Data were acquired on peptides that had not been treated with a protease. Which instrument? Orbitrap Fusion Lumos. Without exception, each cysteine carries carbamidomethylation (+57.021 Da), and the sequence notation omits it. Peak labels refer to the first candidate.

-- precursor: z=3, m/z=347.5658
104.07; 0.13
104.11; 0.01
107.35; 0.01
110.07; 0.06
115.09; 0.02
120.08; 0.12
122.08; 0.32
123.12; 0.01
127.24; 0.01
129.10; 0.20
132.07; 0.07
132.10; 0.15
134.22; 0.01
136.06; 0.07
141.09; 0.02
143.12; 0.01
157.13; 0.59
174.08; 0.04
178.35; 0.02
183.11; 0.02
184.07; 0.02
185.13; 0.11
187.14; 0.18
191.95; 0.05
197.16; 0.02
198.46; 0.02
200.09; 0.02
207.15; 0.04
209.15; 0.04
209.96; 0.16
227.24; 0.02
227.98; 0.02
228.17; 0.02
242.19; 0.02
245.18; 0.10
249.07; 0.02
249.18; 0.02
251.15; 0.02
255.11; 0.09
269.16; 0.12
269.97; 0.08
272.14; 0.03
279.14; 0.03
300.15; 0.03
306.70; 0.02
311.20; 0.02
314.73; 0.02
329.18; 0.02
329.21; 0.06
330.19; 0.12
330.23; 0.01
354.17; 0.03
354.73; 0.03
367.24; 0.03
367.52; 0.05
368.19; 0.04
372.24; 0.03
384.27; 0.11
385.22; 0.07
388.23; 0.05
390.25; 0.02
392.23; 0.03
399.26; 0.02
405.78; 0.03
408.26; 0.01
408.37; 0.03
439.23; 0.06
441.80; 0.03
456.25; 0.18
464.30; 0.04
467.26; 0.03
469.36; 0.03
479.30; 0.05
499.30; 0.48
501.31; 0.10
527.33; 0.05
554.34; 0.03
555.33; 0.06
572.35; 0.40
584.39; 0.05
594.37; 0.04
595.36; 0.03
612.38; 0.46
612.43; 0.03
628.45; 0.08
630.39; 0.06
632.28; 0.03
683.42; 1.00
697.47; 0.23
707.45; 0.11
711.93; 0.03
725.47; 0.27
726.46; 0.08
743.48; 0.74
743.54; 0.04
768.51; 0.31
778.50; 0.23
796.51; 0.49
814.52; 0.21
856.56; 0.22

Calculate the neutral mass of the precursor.
Computed: 1039.676 Da. Method: (m/z − 1.00728) × 3.

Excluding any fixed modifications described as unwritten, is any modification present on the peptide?
No, none.

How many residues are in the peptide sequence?
9 residues in total.

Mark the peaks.
y1 +L at 132.10, y2 +L at 245.18, y3++ +K at 187.14, y5 +RV at 628.45, y5++ at 314.73, y6 +D at 743.48, y6++ at 372.24, y7 +I at 856.56, y8++ +A at 464.30, b2 +LA at 185.13, b7 at 796.51, y6-H2O at 725.47, y6-NH3 at 726.46, b7-H2O at 778.50, a2 at 157.13, a7 at 768.51, internal AID at 300.15, internal RVK at 384.27, internal IDR at 385.22, internal AIDR at 456.25, internal DRVK at 499.30

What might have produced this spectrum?
LAIDRVKLL, 0.95

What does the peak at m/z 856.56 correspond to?
m/z 856.56, ion y7, the last 7 residues (IDRVKLL), charge 1+.

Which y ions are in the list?
y1, y2, y3, y5, y6, y7 and y8.